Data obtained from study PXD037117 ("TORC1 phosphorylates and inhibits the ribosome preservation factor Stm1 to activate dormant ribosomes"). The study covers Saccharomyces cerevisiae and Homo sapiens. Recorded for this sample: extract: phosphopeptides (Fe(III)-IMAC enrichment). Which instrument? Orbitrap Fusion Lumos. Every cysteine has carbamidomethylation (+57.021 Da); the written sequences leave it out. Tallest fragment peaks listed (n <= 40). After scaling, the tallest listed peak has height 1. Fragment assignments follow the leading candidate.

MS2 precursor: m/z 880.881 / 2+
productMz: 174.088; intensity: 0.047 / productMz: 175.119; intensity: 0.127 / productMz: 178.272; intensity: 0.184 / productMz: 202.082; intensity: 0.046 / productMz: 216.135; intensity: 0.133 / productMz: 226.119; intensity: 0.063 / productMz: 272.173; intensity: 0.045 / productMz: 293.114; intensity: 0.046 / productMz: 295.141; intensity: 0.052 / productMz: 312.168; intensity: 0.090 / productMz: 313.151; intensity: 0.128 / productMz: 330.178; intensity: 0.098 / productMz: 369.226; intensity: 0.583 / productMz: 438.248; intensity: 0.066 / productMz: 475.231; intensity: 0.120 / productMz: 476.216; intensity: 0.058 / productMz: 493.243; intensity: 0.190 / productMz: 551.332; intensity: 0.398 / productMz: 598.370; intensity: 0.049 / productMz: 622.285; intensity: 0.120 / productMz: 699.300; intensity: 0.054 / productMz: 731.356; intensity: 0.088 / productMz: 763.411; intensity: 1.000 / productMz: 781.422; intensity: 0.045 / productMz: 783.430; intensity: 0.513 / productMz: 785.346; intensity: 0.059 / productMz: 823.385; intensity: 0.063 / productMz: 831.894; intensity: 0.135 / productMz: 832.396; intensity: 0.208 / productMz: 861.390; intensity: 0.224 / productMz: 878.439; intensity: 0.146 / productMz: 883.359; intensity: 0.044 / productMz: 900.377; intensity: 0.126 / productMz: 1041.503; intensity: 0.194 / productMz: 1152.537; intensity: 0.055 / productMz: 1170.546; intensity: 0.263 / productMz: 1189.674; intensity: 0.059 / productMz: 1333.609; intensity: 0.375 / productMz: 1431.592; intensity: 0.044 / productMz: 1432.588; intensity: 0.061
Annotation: a(2) (174.088); y(1) (175.119); b(2) (202.082); internal SK (216.135); y(2) (272.173); internal YE (293.114); b(3)-H2O (312.168); b(3)-NH3 (313.151); b(3) (330.178); y(3) (369.226); y(4)-H3PO4 (438.248); b(4)-H2O (475.231); b(4)-NH3 (476.216); b(4) (493.243); y(5)-H3PO4 (551.332); b(5) (622.285); y(12)-H3PO4^2 (731.356); y(7)-H3PO4 (763.411); b(6) (785.346); precursor-H3PO4^2 (831.894); precursor-H3PO4^2 13C (832.396); y(7) (861.390); y(8)-H3PO4 (878.439); b(7) (900.377); y(9)-H3PO4 (1041.503); y(10)-H3PO4 (1170.546); y(11)-H3PO4 (1333.609); y(11) (1431.592); y(11) 13C (1432.588)
Candidate: NSKYEYDPDIS[+79.9663]PPR - 99%
Molecular formula: C74H110N19O29P
Theoretical neutral mass: 1759.7454 Da
Intensity explained: 82%
Precursor neutral mass: 1759.747 Da
Order taken from the database: N1-S2, P8-S11